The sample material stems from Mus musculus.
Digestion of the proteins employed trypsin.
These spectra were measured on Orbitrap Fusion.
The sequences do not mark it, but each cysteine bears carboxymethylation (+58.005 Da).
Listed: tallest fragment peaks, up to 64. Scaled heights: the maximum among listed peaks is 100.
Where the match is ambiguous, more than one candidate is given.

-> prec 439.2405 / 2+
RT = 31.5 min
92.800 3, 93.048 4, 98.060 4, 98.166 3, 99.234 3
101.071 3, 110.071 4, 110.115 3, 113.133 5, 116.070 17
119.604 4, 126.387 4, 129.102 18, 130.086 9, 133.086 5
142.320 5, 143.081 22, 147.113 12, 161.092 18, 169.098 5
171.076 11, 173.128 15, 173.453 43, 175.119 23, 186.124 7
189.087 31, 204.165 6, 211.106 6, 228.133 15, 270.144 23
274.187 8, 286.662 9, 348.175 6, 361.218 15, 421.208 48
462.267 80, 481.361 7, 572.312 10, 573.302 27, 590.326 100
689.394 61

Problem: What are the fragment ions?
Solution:
ion	m/z
y5	590.33
y4	462.27
y6	689.39
b2	189.09
y5-NH3	573.30
b3-H2O	270.14
y1	175.12
a2	161.09
internal-VQ	228.13
y3	361.22
b2-H2O	171.08
y5-H2O	572.31
y5-H2O^2	286.66
y2	274.19
Imm-Q	101.07

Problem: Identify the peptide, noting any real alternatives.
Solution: STVQTSVR (high)

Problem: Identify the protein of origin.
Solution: Transmembrane protease serine 11E (Tmprss11e, Q5S248), residues 184 to 191.

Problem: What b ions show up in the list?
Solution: b2.

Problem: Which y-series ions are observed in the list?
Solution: y1, y2, y3, y4, y5 and y6.

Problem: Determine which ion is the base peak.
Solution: m/z 590.326 is y5: the last 5 residues (QTSVR), charge 1+.